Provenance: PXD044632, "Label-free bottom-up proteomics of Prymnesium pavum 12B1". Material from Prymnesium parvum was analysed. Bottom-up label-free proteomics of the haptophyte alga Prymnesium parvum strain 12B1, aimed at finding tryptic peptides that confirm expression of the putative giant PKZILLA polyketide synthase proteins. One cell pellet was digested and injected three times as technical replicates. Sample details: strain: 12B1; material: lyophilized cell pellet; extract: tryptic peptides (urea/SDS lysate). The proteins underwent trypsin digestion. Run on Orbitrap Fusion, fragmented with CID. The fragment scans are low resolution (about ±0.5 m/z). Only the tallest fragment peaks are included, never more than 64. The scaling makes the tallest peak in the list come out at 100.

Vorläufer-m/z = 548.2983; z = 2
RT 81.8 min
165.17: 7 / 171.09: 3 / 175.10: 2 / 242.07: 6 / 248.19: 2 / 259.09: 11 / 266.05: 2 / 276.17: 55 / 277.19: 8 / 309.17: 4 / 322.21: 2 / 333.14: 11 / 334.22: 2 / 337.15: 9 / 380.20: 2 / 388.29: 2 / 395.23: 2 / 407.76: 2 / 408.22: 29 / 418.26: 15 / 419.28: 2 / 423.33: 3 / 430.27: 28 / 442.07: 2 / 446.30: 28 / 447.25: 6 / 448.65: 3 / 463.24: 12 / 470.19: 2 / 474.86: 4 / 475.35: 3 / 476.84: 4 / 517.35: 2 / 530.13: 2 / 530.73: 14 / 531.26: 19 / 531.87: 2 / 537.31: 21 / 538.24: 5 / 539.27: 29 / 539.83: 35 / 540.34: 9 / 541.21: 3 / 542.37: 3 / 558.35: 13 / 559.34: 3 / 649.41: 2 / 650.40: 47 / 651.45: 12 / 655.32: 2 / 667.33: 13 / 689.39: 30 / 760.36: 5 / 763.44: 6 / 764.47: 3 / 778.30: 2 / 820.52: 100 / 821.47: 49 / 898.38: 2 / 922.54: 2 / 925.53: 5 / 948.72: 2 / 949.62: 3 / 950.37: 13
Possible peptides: {"FQGIINTFR": 0.99}
Formula: C51H78N14O13
Intensity explained: 57%
Bonds covered: 8 of 8
Organism: Prymnesium parvum
Neutral mass: 1094.582 Da
Annotation:
m/z 820.52: y7
m/z 276.17: b2
m/z 821.47: y7 iso1
m/z 650.40: y5
m/z 539.27: prec-18^2
m/z 446.30: b4
m/z 537.31: y4
m/z 418.26: a4
m/z 651.45: y5 iso1
m/z 333.14: b3
m/z 259.09: b2-17
m/z 447.25: b4 iso1
m/z 763.44: y6
m/z 538.24: y4 iso1
m/z 474.86: y8^2
m/z 764.47: y6 iso1
m/z 423.33: y3
m/z 559.34: b5
m/z 175.10: y1
m/z 655.32: b6-18
m/z 322.21: y2
m/z 248.19: a2